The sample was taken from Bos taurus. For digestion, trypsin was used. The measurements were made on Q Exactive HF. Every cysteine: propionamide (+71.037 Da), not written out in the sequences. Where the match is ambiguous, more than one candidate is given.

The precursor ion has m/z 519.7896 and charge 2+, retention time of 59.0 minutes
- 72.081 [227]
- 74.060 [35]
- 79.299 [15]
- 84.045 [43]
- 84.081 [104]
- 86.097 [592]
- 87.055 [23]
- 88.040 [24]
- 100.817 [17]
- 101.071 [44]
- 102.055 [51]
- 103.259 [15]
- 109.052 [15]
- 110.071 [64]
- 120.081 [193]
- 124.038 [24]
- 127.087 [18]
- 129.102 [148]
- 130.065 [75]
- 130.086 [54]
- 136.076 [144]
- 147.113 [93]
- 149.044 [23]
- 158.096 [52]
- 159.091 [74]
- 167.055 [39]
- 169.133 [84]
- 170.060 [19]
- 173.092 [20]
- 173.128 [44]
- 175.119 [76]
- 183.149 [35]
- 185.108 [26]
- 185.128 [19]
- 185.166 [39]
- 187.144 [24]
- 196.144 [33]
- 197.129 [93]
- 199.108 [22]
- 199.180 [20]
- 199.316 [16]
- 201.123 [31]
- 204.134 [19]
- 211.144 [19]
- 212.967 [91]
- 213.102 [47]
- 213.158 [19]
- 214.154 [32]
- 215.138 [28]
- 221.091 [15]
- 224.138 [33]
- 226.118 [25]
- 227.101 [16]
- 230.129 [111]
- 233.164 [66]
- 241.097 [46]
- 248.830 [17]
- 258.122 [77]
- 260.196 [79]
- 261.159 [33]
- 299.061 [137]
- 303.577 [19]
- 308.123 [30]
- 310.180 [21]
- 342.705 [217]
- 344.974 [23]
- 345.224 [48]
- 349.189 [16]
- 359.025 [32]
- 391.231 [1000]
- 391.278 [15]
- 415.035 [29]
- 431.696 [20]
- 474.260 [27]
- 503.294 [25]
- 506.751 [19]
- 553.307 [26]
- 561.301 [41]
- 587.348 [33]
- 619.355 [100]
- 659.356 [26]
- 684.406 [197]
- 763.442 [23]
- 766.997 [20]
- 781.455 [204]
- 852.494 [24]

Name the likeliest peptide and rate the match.
WAPPLELGR (almost certain, 99%)

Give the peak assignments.
391.231 y7(2+)
86.097 Imm-L/I
342.705 y6(2+)
781.455 y7
684.406 y6
230.129 a2
258.122 b2
175.119 y1
159.091 Imm-W
102.055 Imm-E
345.224 y3
84.045 Imm-E-H2O
183.149 internal PL-CO
587.348 y5
852.494 y8
763.442 y7-H2O
211.144 internal PL

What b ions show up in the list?
b2.

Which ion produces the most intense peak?
m/z: 391.231 | Ion: y7(2+) | Description: the last 7 residues (PPLELGR), charge 2+

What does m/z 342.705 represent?
m/z 342.705: y6(2+), the last 6 residues (PLELGR), charge 2+.

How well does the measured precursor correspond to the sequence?
Since the calculated m/z is 519.7902, the error works out to -1.1 ppm.